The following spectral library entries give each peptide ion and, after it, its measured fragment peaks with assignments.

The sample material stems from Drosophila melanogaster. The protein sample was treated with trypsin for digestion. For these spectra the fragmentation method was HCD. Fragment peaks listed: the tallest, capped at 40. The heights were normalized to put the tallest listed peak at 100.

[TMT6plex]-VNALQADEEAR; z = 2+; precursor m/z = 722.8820
101.071	9% (imm(Q))
106.123	18%
112.087	14% (imm(R-NH3))
114.025	8%
114.066	11%
120.743	11%
120.746	11%
138.610	17%
158.093	26% (y1-NH3)
160.756	15%
165.757	9%
175.119	45% (y1)
188.160	20%
200.103	9% (int(QA))
224.528	9%
229.130	13% (y2-NH3)
230.170	100% (cleaved tag)
230.177	20%
246.156	43% (y2)
271.675	10%
301.243	16% (a1)
340.659	9%
357.187	8% (y3-H2O)
376.276	9%
443.281	37% (b2)
482.284	8%
486.325	16% (a3)
491.188	9%
504.241	19% (y4)
511.728	10%
514.319	44% (b3)
627.402	15% (b4)
717.211	8%
755.460	10% (b5)
800.313	9%
926.365	9%
1004.206	8%
1100.681	9%
1286.641	12%
1398.421	9%
Confidence: confident

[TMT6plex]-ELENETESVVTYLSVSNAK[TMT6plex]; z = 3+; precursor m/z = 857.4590
102.055	27% (imm(E))
136.076	70% (imm(Y))
159.113	31% (int(SV-CO))
181.061	13%
183.113	17% (int(VT-H2O))
187.108	18% (int(SV))
199.072	13%
201.123	22% (int(VT))
213.087	16% (int(ET-H2O))
230.170	97% (cleaved tag)
231.098	10% (int(ET))
237.124	41% (int(TY-CO))
244.093	11% (int(EN))
249.160	11%
265.118	15% (int(TY))
300.119	40%
331.218	11% (a1)
346.177	11%
359.213	40% (b1)
376.275	54% (y1)
447.313	47% (y2)
464.236	14%
472.297	46% (b2)
473.239	10%
561.356	35% (y3)
573.345	12% (a3)
601.340	77% (b3)
648.388	72% (y4)
715.383	66% (b4)
747.456	23% (y5)
816.432	16% (a5)
834.489	30% (y6)
844.426	100% (b5)
927.464	24% (b6-H2O)
945.475	27% (b6)
947.573	10% (y7)
1074.516	36% (b7)
1143.538	78% (b8-H2O)
1161.548	38% (b8)
1242.607	10% (b9-H2O)
Confidence: confident

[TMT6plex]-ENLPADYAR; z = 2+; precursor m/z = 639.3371
106.121	13%
106.123	11%
112.087	8% (imm(R-NH3))
114.067	12%
115.087	11%
116.071	9%
120.742	16%
136.076	61% (imm(Y))
138.607	13%
141.102	19% (int(PA-CO))
158.092	31% (y1-NH3)
160.751	12%
169.097	16% (int(PA))
175.119	100% (y1)
175.123	11%
188.160	8%
200.139	8%
207.113	12%
224.522	9%
229.130	16% (y2-NH3)
230.170	95% (cleaved tag)
271.672	9%
279.098	10% (int(DY))
284.124	67% (int(PAD))
301.972	15%
331.218	33% (a1)
350.134	11% (int(ADY))
359.212	36% (b1)
392.193	11% (y3-NH3)
409.219	54% (y3)
419.192	17%
445.261	21% (a2)
473.256	65% (b2)
558.344	32% (a3)
586.340	38% (b3)
688.522	8%
692.337	8% (y6)
869.458	13% (b6)
1214.862	8%
1300.532	8%
Confidence: confident

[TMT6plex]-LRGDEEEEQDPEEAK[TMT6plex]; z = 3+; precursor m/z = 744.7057
102.055	21% (imm(E))
106.116	15%
106.118	18%
106.120	17%
120.739	22%
138.603	19%
160.748	16%
188.655	22%
199.108	24%
224.515	14%
230.170	100% (cleaved tag)
230.176	19%
244.135	13%
261.682	14%
271.664	16%
274.187	13%
336.205	15% (b4++)
343.254	16% (b1)
345.198	13%
376.276	35% (y1)
447.313	51% (y2)
529.770	14% (b7++)
576.355	15% (y3)
671.404	24% (b4)
705.398	17% (y4)
802.451	28% (y5)
836.402	15%
929.487	13% (b6)
958.142	13%
991.793	13%
1035.013	13%
1039.752	16%
1148.334	13%
1174.832	14%
1221.066	15%
1430.657	15% (b10)
1626.483	15%
1843.957	14%
1873.655	15%
1905.271	14%
Confidence: confident

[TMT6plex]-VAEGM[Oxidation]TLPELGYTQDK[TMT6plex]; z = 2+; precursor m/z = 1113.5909
176.160	9%
188.160	6%
227.103	8% (int(PE))
230.170	100% (cleaved tag)
301.244	42% (a1)
329.239	40% (b1)
340.188	6% (int(LPE))
376.277	69% (y1)
400.277	26% (b2)
491.304	15% (y2)
501.324	12% (a3)
529.320	28% (b3)
586.341	18% (b4)
619.364	17% (y3)
641.383	7%
669.380	18% (b5-CH4SO)
720.411	20% (y4)
726.396	6%
733.378	6% (b5)
742.433	10%
770.427	32% (b6-CH4SO)
834.425	13% (b6)
855.516	10%
865.501	7%
883.518	21%
940.496	22% (y6)
947.508	6% (b7)
948.512	6% (b7 isotope)
1053.580	13% (y7)
1073.090	10%
1082.096	56%
1109.606	7% (b9-CH4SO)
1110.610	8% (b9-CH4SO isotope)
1279.677	39% (y9)
1280.679	58% (y9 isotope)
1392.761	10% (y10)
1393.763	17%
1634.862	6%
1834.951	9%
2005.049	11%
Confidence: confident

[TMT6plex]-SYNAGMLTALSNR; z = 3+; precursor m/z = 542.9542
110.072	10%
120.081	14%
136.076	13% (imm(Y))
145.098	8% (int(TA-CO))
147.113	10%
158.093	9% (y1-NH3)
159.092	8%
173.092	7% (int(TA))
175.119	26% (y1)
197.129	8%
201.124	5% (int(LS))
230.170	19% (cleaved tag)
272.136	8% (y2-NH3)
272.172	5%
297.659	5%
317.202	9% (b1)
333.177	5%
342.141	7%
343.255	6%
359.168	9% (y3-NH3)
359.299	6%
376.195	14% (y3)
418.337	31%
452.272	5% (a2)
480.267	16% (b2)
489.279	25% (y4)
533.803	6%
560.316	30% (y5)
566.315	6% (a3)
594.310	47% (b3)
637.352	10% (a4)
661.364	43% (y6)
665.347	20% (b4)
694.374	6% (a5)
722.369	100% (b5)
740.462	5%
756.438	5% (y7-H2O)
774.448	16% (y7)
825.415	17% (a6)
853.409	28% (b6)
Confidence: confident